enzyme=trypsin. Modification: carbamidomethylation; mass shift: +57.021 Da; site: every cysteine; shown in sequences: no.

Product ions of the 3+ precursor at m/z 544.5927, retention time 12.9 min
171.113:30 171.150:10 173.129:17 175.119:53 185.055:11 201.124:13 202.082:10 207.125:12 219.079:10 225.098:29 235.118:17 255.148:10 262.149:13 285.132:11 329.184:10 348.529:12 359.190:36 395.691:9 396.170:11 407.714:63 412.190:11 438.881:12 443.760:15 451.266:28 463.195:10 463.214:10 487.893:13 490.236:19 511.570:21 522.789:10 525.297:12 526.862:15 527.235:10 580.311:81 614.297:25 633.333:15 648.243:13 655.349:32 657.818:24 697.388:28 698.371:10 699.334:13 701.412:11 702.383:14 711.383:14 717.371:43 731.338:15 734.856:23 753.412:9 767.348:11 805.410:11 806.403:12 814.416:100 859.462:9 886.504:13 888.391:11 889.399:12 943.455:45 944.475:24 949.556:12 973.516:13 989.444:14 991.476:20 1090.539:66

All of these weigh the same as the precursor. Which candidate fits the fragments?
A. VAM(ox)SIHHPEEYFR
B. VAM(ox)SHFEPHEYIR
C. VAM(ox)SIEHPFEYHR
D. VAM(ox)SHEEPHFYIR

Result: B, VAM(ox)SHFEPHEYIR. b and y ions matched in the spectrum: 5 for A, 13 for B, 5 for C and 7 for D.

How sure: almost certain
Peaks accounted for: y1 175.12 | y3 451.27 | y4 580.31 | y5 717.37 | y5(2+) 359.19 | y6 814.42 | y6(2+) 407.71 | y7 943.46 | y8 1090.54 | y9(2+) 614.30 | y10(2+) 657.82 | y10(3+) 438.88 | y11(2+) 731.34 | y11(3+) 487.89 | y12(3+) 511.57 | b2 171.11 | y11-64(2+) 699.33 | int PH-28 207.13 | int AM(ox) 219.08 | int SH 225.10 | int PH 235.12